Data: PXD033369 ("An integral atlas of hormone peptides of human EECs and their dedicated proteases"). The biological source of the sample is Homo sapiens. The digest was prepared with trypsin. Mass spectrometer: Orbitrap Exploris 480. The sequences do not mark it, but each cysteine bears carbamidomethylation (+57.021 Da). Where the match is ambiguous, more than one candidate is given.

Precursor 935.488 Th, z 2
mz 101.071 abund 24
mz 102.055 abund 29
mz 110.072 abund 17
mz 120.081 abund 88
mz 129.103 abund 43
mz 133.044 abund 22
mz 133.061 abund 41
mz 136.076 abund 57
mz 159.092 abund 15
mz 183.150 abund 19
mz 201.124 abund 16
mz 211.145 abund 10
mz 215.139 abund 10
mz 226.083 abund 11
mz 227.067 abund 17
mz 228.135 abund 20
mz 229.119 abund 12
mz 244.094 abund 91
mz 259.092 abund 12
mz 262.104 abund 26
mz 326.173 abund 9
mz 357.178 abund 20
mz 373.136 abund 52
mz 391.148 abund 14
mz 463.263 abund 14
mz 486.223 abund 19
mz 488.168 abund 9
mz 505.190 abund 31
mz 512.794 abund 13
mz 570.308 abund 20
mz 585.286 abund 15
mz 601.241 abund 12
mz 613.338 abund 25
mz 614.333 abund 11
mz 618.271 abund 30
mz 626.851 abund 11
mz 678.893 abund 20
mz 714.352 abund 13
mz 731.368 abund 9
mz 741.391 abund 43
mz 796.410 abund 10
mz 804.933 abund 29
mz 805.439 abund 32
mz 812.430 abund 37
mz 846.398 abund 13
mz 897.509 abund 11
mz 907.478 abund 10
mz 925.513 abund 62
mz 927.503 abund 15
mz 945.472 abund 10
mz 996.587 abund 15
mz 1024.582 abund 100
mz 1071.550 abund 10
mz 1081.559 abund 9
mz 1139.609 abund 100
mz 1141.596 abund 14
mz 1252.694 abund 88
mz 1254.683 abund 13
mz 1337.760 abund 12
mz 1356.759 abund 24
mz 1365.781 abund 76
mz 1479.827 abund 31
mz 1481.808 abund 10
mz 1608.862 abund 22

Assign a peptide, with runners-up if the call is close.
* DDRLLQALVDILNEEN - 99%

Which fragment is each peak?
ion	m/z
b9	1024.582
b10	1139.609
y2-18	244.094
b11	1252.694
b12	1365.781
b8	925.513
y3-18	373.136
b6	741.391
y1	133.061
b7	812.430
b14^2 M+1	805.439
y4	505.190
b13	1479.827
y5	618.271
b14^2	804.933
imm E	102.055
y2	262.104
b5	613.338
imm Q	101.071
b14	1608.862
internal LNE	357.178
internal LN	228.135
b10^2	570.308
internal LNEE	486.223
internal DI-28	201.124
a9	996.587
y3	391.148
b8^2	463.263
b9^2	512.794
internal EE	259.092
y5-17	601.241
internal DI	229.119
b11^2	626.851
y4-17	488.168
y6	731.368

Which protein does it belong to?
Neuroendocrine convertase 1 (PCSK1, P29120), residues 738 to 753.

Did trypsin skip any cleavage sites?
1, namely after R3.

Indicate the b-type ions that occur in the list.
b5, b6, b7, b8, b9, b10, b11, b12, b13 and b14.

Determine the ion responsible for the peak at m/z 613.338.
The peak at m/z 613.338 is assigned to b5, which represents the first 5 residues (DDRLL), charge 1+.